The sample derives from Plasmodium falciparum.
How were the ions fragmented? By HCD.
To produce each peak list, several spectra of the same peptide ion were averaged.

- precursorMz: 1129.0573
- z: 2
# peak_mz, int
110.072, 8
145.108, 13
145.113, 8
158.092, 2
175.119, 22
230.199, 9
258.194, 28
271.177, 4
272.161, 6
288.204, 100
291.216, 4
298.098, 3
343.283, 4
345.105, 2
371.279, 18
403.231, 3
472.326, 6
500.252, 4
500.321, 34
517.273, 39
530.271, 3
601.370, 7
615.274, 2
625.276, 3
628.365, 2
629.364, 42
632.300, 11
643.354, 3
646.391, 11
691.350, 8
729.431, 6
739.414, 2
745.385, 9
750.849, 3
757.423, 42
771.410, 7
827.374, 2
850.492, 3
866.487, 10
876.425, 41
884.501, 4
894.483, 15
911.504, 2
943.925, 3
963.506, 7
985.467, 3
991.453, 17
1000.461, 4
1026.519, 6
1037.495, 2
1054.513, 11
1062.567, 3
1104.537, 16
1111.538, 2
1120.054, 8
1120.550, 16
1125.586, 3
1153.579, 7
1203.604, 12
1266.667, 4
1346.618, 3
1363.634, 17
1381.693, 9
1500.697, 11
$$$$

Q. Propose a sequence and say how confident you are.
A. [iTRAQ4plex]-LIEEQHC[Carbamidomethyl]VLDMLDNDLR (99%)

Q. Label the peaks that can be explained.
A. 110.072 is imm H | 145.108 is tag ion | 158.092 is y_1-NH3 | 175.119 is y_1 | 230.199 is a_1 | 258.194 is b_1 | 271.177 is y_2-NH3 | 288.204 is y_2 | 298.098 is int(HC[Carbamidomethyl]) | 343.283 is a_2 | 345.105 is int(DND) | 371.279 is b_2 | 403.231 is y_3 | 472.326 is a_3 | 500.252 is y_4-NH3 | 500.321 is b_3 | 517.273 is y_4 | 601.370 is a_4 | 615.274 is y_5-NH3 | 629.364 is b_4 | 632.300 is y_5 | 691.350 is b_10 2+ | 729.431 is a_5 | 739.414 is b_5-H2O | 745.385 is y_6 | 750.849 is y_12 2+ | 757.423 is b_5 | 866.487 is a_6 | 876.425 is y_7 | 894.483 is b_6 | 943.925 is y_15 2+ | 985.467 is b_15 2+ | 991.453 is y_8 | 1000.461 is y_16 2+ | 1026.519 is a_7 | 1037.495 is b_7-NH3 | 1054.513 is b_7 | 1104.537 is y_9 | 1120.054 is precursor-H2O 2+ | 1120.550 is precursor-NH3 2+ | 1125.586 is a_8 | 1153.579 is b_8 | 1203.604 is y_10 | 1266.667 is b_9 | 1346.618 is y_11-NH3 | 1363.634 is y_11 | 1381.693 is b_10 | 1500.697 is y_12

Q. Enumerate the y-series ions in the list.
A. y1, y2, y3, y4, y5, y6, y7, y8, y9, y10, y11, y12, y15 and y16.

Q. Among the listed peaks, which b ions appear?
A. b1, b2, b3, b4, b5, b6, b7, b8, b9, b10 and b15.